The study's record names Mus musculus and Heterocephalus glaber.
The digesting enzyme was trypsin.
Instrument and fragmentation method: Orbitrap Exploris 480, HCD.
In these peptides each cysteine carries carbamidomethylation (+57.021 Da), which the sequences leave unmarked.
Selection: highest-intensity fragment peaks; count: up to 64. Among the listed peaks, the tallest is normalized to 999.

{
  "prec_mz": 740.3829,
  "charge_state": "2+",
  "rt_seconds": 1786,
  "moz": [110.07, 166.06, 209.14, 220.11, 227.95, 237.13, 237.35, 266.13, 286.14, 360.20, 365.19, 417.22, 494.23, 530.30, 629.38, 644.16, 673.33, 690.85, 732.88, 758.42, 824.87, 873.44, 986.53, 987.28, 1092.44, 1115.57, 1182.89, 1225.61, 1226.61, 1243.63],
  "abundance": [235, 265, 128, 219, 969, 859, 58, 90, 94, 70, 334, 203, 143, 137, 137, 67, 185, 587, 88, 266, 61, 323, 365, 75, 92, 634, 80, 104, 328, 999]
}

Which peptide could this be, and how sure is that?
VHQEIDEVIGQGR (secure, 99%)

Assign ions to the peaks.
1243.63 = y11, 237.13 = b2, 1115.57 = y10, 690.85 = y12^2, 986.53 = y9, 365.19 = b3, 1226.61 = y11-NH3, 873.44 = y8, 758.42 = y7, 110.07 = immonium H, 417.22 = y4, 494.23 = b4, 629.38 = y6, 530.30 = y5, 209.14 = a2, 1225.61 = y11-H2O, 266.13 = int. HQ, 360.20 = y3